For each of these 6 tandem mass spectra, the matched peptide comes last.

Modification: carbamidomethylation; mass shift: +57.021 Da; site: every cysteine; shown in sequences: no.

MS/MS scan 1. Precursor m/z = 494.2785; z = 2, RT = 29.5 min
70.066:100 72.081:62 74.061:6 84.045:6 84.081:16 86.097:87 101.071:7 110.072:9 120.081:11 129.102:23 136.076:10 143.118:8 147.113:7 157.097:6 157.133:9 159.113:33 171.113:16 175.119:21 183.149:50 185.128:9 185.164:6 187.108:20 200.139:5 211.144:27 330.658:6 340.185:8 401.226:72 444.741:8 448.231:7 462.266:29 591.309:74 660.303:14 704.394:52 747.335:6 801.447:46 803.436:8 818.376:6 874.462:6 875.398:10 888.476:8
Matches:
#1 VSPLESSIR (very strong, 99%)
Intensity explained: 77%
Order not fixed by the main ion series: S6-I8
Peaks accounted for: {"Imm-P": 70.066, "Imm-V": 72.081, "Imm-E-H2O": 84.045, "Imm-L/I": 86.097, "a2": 159.113, "y1": 175.119, "int PL-CO": 183.149, "b2": 187.108, "int PL": 211.144, "int PLE": 340.185, "y7 2+": 401.226, "y8 2+": 444.741, "y4": 462.266, "y5": 591.309, "y6": 704.394, "y7": 801.447, "y8": 888.476}

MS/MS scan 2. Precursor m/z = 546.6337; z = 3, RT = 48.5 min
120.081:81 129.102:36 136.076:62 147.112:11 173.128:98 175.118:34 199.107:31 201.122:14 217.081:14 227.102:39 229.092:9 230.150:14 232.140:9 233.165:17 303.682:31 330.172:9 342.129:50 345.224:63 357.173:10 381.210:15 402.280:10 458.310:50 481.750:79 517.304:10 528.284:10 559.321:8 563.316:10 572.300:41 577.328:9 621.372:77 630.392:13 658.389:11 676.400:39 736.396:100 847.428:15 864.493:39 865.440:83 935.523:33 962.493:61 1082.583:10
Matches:
#1 TKFISVPEDYLLGR (very strong, 99%)
Intensity explained: 68%
Order not fixed by the main ion series: T1-K2, F3-S5
Peaks accounted for: {"Imm-F": 120.081, "Imm-Y": 136.076, "y1": 175.118, "int PE-CO": 199.107, "int PE": 227.102, "b2": 230.150, "y2": 232.140, "int PED": 342.129, "y3": 345.224, "y4": 458.310, "y8 2+": 481.750, "b5-H2O": 559.321, "b5": 577.328, "y5": 621.372, "b6-H2O": 658.389, "b6": 676.400, "y6": 736.396, "y7-H2O": 847.428, "y7": 865.440, "y8": 962.493}
Probable second peptide in the scan: SLNNQFASFIDKVR/3 at m/z 546.96, with b2 201.122, y3 402.280, y4 517.304, y5 630.392, y7 864.493, y8 935.523

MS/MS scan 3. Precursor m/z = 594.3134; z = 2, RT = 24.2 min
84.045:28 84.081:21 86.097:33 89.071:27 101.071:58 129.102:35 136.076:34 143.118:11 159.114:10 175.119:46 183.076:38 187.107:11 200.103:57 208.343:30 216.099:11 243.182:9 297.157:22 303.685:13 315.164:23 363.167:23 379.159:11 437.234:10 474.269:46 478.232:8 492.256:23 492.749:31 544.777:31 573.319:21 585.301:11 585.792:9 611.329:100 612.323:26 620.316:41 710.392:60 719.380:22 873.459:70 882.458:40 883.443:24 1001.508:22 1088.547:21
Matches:
#1 VSQYVHAVER (very strong, 99%)
Intensity explained: 60%
Order not fixed by the main ion series: A7-E9
Peaks accounted for: {"Imm-E-H2O": 84.045, "Imm-Q": 101.071, "Imm-Y": 136.076, "a2": 159.114, "y1": 175.119, "b2": 187.107, "int SQ": 216.099, "b3-H2O": 297.157, "b3": 315.164, "int SQY": 379.159, "y7 2+": 437.234, "y4": 474.269, "b4": 478.232, "y8-H2O 2+": 492.256, "y8-NH3 2+": 492.749, "y9 2+": 544.777, "precursor-H2O 2+": 585.301, "precursor-NH3 2+": 585.792, "y5": 611.329, "y6": 710.392, "y7": 873.459, "y8": 1001.508, "y9": 1088.547}

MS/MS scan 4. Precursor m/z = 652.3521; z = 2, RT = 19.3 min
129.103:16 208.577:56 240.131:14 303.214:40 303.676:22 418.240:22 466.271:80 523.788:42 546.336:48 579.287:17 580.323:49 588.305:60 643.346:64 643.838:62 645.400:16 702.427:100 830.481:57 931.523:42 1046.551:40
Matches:
#1 GSLDTQGVKDRK (very strong, 99%)
Intensity explained: 82%
Order not fixed by the main ion series: G1-S2, R11-K12
Peaks accounted for: {"y1-H2O": 129.103, "b3-H2O": 240.131, "y2": 303.214, "y3": 418.240, "y8 2+": 466.271, "y9 2+": 523.788, "y4": 546.336, "y10 2+": 580.323, "precursor-H2O 2+": 643.346, "precursor-NH3 2+": 643.838, "y5": 645.400, "y6": 702.427, "y7": 830.481, "y8": 931.523, "y9": 1046.551}

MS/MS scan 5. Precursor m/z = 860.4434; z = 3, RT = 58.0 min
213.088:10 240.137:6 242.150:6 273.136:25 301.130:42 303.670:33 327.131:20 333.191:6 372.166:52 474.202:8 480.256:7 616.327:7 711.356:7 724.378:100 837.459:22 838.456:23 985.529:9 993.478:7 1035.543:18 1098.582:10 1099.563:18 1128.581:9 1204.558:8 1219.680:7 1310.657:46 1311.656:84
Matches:
#1 NWAIGLNGTTLQPDNFLPFFGTR (strong, 90%)
Intensity explained: 65%
Order not fixed by the main ion series: N1-W2, I4-Q12, P13-D14, N15-F16, P18-F19, G21-R23
Peaks accounted for: {"int PD": 213.088, "int LQ": 242.150, "a2": 273.136, "b2": 301.130, "int PDN": 327.131, "y3": 333.191, "b3": 372.166, "int PDNF": 474.202, "y4": 480.256, "y12-NH3 2+": 711.356, "y6": 724.378, "y7": 837.459, "y7 isotope": 838.456, "y9": 1098.582, "y11": 1310.657}

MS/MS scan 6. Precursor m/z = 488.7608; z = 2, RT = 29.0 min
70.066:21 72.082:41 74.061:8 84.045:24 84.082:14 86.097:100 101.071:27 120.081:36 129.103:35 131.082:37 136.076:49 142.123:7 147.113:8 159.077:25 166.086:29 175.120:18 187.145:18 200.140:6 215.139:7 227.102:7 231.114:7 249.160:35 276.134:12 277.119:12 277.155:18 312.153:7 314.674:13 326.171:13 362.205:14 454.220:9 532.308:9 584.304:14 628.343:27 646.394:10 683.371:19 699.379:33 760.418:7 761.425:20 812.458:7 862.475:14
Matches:
#1 SAAKPEVQF (very strong, 99%)
Intensity explained: 40%
Order not fixed by the main ion series: S1-A2, A3-E6
Peaks accounted for: {"Imm-P": 70.066, "Imm-V": 72.082, "Imm-E-H2O": 84.045, "Imm-K-NH3": 84.082, "Imm-Q": 101.071, "Imm-F": 120.081, "a2": 131.082, "b2": 159.077, "y1": 166.086, "y2-H2O": 276.134, "y2-NH3": 277.119, "int PEV": 326.171, "b6": 584.304, "b7": 683.371}

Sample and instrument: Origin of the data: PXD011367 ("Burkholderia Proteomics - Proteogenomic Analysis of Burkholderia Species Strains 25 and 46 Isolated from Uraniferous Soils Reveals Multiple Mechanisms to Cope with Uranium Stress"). Species sampled: Burkholderia sp. H5.7(2011). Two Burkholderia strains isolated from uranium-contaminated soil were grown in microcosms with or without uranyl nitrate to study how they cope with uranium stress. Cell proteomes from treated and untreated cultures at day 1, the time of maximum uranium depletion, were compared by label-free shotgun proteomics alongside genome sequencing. Sample conditions: strain: SRS-46; genome: SAMN08567954; material: cells; treatment: uranyl nitrate; dose: 1000 µM uranium; time: 1 day; medium: 4 M medium with 0.04% yeast extract. Proteolysis was carried out with trypsin. Acquisition instrument: Q Exactive.